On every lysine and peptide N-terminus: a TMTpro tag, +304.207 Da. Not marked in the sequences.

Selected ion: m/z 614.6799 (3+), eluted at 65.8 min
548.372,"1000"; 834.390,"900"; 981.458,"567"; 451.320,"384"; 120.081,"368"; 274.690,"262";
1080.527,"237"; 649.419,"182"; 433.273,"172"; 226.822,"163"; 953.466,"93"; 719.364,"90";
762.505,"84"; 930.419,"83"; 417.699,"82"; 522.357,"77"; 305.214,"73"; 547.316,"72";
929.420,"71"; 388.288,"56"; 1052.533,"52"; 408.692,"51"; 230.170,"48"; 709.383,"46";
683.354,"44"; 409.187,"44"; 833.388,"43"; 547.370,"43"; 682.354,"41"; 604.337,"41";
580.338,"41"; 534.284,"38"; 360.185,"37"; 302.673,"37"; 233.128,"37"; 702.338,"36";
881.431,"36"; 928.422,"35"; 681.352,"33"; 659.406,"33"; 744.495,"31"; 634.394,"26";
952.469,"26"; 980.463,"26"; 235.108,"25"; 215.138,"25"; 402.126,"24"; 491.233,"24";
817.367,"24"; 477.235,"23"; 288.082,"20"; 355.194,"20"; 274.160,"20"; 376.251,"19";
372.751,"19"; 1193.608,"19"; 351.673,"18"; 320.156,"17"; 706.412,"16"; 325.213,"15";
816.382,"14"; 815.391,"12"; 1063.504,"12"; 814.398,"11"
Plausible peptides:
  QNGDDFVLTPK: 99%
Modifications: only the fixed ones
Chemical formula: C70[13C]14H134N16[15N]4O25
Error: -0.1 ppm
Share of listed intensity explained: 76%
Cleavages seen: 10 of 10
Measured neutral mass: 1841.018 Da
Peaks accounted for: y(1) (451.32), y(2) (548.37), y(2)^2 (274.69), y(3) (649.42), y(3)^2 (325.21), y(4) (762.51), b(1) (433.27), b(2) (547.32), b(3) (604.34), b(4) (719.36), b(5) (834.39), b(6) (981.46), b(7) (1080.53), b(8) (1193.61), y(4)-18 (744.50), y(4)-18^2 (372.75), b(4)-17 (702.34), b(5)-18 (816.38), b(5)-17 (817.37), b(7)-17 (1063.50), a(6) (953.47), a(7) (1052.53), internal LT (215.14), internal GDD (288.08), internal NGDD (402.13), Imm-F (120.08), cleaved tag (305.21)

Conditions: The protease used was trypsin. Acquisition was done on Orbitrap Fusion Lumos.